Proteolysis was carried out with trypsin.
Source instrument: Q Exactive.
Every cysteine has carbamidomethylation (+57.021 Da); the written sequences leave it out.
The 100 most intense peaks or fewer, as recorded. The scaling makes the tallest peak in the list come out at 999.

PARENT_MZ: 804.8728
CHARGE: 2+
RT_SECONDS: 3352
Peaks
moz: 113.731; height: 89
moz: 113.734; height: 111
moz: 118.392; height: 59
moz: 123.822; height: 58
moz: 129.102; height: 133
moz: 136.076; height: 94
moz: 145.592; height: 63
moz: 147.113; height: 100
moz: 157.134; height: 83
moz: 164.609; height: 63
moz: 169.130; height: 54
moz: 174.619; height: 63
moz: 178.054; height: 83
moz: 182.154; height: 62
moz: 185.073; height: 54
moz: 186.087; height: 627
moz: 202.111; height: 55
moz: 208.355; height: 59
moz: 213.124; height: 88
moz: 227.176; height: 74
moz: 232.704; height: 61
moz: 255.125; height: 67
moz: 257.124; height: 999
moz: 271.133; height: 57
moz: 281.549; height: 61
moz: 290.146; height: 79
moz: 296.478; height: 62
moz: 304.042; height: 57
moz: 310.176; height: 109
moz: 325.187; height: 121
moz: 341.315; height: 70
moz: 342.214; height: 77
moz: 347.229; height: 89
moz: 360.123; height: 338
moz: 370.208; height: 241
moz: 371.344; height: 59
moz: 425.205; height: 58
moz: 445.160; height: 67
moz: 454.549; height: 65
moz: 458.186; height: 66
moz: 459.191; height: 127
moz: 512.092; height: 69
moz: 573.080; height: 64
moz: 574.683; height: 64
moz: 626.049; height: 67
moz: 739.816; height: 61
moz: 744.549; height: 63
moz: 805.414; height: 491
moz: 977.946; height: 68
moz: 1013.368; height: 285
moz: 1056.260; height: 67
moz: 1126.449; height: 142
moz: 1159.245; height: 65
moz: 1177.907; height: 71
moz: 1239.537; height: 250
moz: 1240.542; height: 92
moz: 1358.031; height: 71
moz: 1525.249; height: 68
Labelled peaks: 147.113: y1 +K; 310.176: y2 +Y; 425.205: y3 +D; 1013.368: y8; 1126.449: y9 +I; 1239.537: y10 +L; 186.087: b2 +AN; 257.124: b3 +A; 370.208: b4 +I; 129.102: y1-H2O; 342.214: a4; 227.176: IL internal; 458.186: INDD internal; 136.076: immonium Y; 1240.542: y10 iso1
Peptide: ANAILINDDDEDYK
ID confidence: 99%
PTMs: none; Chemical formula: C68H105N17O28; Intensity explained: 47%; Measured neutral mass: 1607.731 Da